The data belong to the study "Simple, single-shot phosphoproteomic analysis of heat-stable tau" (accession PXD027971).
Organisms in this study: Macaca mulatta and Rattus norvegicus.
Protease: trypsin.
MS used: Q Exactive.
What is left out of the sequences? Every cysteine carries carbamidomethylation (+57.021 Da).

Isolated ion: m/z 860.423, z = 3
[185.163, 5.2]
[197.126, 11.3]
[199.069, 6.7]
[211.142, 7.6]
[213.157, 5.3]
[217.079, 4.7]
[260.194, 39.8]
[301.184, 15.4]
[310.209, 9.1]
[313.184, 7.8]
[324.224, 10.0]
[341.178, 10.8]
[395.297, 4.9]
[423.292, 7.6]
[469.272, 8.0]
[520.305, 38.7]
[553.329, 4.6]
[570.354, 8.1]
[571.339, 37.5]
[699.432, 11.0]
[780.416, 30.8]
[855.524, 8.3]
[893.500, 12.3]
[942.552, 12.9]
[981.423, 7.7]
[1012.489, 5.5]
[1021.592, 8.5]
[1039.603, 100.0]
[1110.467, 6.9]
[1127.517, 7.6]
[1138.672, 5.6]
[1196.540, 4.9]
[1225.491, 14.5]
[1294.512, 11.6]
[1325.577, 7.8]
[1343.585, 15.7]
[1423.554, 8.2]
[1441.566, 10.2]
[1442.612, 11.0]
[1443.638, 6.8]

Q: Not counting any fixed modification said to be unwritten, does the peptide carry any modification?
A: Yes, this peptide has phosphorylation on S6.

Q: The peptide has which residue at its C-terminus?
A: Lysine, written K.

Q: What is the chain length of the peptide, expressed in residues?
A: 23 amino acid residues.

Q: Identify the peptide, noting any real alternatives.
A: VPLLFS[+79.9663]DEEDSEVPSGVKPVDLK
Match confidence: 90%
Also possible: VPLLFSDEEDS[+79.9663]EVPSGVKPVDLK, probability 5%

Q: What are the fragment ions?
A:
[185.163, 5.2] none
[197.126, 11.3] b2
[199.069, 6.7] internal-SE-H2O
[211.142, 7.6] internal-PL
[213.157, 5.3] none
[217.079, 4.7] internal-SE
[260.194, 39.8] y2
[301.184, 15.4] none
[310.209, 9.1] b3
[313.184, 7.8] none
[324.224, 10.0] internal-PLL
[341.178, 10.8] internal-VPSG
[395.297, 4.9] a4
[423.292, 7.6] b4
[469.272, 8.0] internal-PSGVK
[520.305, 38.7] y10(2+)
[553.329, 4.6] y5-H2O
[570.354, 8.1] b5
[571.339, 37.5] y5
[699.432, 11.0] y6
[780.416, 30.8] none
[855.524, 8.3] y8
[893.500, 12.3] none
[942.552, 12.9] y9
[981.423, 7.7] b8
[1012.489, 5.5] b9-H3PO4
[1021.592, 8.5] y10-H2O
[1039.603, 100.0] y10
[1110.467, 6.9] b9
[1127.517, 7.6] b10-H3PO4
[1138.672, 5.6] y11
[1196.540, 4.9] none
[1225.491, 14.5] b10
[1294.512, 11.6] b11-H2O
[1325.577, 7.8] none
[1343.585, 15.7] b12-H3PO4
[1423.554, 8.2] b12-H2O
[1441.566, 10.2] b12
[1442.612, 11.0] none
[1443.638, 6.8] none

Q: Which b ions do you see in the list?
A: b2, b3, b4, b5, b8, b9, b10 and b12.

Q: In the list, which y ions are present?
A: y2, y5, y6, y8, y9, y10 and y11.